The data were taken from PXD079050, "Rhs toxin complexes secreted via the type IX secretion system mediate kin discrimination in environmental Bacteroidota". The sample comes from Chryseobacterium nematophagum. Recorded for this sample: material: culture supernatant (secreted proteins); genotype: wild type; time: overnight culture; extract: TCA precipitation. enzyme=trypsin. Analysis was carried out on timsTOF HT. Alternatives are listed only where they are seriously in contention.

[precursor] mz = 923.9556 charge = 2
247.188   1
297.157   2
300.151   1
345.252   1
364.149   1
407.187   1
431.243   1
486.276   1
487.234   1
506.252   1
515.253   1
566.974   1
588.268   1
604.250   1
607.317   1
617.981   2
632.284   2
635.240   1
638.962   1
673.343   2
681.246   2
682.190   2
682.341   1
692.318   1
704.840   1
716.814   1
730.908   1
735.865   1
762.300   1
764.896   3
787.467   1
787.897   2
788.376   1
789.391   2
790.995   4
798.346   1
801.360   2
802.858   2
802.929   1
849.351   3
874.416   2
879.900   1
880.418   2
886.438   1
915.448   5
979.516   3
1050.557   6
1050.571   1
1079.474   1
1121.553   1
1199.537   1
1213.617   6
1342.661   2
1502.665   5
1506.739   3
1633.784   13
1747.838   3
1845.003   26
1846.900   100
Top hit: VNGAYEYAESFRDVVK - 99%
Modifications: none | Elemental formula: C83H123N21O27 | Error: +3.7 ppm | Matched intensity: 62% | Bond coverage: 8 of 15 | Observed mass: 1845.897 Da | Residues whose order the peaks leave open: G3-Y5, E9-D13, V15-K16
Fragment ions:
345.25 y3
364.15 AYE internal
487.23 b5-H2O
607.32 y10 2+
801.36 b14 2+
874.42 y15 2+
915.45 precursor-NH3 2+
979.52 y8
1050.56 y9
1213.62 y10
1342.66 y11
1502.67 b13
1633.78 y14
1747.84 y15
1846.90 precursor